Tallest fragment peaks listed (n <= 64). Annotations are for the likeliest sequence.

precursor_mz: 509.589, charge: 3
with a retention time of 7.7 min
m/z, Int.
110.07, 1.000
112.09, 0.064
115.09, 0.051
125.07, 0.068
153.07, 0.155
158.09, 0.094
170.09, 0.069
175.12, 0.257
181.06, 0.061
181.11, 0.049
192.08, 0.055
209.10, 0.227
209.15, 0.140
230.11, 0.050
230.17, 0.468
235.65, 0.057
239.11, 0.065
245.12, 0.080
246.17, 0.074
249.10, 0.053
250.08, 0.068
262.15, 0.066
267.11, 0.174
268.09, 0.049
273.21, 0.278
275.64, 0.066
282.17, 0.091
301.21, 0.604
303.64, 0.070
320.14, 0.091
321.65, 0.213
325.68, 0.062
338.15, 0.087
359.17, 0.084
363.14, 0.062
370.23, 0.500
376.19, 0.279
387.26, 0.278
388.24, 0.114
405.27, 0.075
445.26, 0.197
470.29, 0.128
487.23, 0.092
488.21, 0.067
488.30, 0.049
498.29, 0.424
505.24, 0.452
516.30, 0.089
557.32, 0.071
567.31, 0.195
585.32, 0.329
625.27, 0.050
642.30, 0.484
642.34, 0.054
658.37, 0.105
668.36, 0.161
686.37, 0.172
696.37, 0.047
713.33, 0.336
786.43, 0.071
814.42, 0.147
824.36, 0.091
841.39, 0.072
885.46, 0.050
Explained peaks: no assignments
Suggested sequence: none found

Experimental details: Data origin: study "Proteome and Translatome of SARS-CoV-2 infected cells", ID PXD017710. Organism of origin: Homo sapiens. The sample: run type: fraction series; material: cells; fraction: 7. The protein sample was treated with trypsin for digestion. The measurements used Q Exactive HF as the mass spectrometer and HCD for fragmentation.